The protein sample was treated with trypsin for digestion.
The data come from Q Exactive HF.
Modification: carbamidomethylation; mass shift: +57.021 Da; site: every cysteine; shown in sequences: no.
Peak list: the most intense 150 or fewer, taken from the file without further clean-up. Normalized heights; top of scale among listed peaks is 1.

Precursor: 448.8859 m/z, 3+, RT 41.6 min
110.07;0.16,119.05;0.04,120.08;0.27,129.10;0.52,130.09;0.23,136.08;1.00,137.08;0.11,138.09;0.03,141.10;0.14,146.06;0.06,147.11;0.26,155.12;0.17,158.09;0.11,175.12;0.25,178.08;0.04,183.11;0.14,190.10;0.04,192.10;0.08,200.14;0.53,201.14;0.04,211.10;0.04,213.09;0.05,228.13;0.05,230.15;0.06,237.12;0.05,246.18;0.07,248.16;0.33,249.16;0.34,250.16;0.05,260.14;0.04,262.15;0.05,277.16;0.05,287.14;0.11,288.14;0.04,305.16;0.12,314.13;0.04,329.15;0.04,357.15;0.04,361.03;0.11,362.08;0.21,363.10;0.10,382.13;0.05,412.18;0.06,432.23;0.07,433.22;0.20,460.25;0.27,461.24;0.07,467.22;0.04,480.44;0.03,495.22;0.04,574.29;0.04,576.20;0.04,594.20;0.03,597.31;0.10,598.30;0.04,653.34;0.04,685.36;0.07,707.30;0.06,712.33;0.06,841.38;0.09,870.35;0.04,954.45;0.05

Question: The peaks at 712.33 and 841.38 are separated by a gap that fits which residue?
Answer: The interval measures 129.05 and matches glutamate (E), residue mass 129.04.

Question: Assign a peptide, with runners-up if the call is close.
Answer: NIYLEDHPDTK
P(correct): 99%

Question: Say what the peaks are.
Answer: 147.11 y1, 248.16 y2, 460.25 y4, 597.31 y5, 712.33 y6, 841.38 y7, 954.45 y8, 228.13 b2, 129.10 y1-H2O, 230.15 y2-H2O, 412.18 y7-H2O++, 211.10 b2-NH3, 200.14 a2, 213.09 internal-PD, 249.16 internal-IY-CO, 277.16 internal-IY, 495.22 internal-LEDH, 110.07 immonium H, 136.08 immonium Y, 137.08 immonium Y iso1, 201.14 a2 iso1, 250.16 internal-IY-CO iso1

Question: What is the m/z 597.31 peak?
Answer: m/z 597.31 corresponds to y5, i.e. the last 5 residues (HPDTK), charge 1+.

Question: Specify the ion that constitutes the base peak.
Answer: mz=136.08; ion=immonium Y; description=the immonium ion of tyrosine

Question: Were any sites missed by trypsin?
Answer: Zero missed sites.

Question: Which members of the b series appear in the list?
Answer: b2.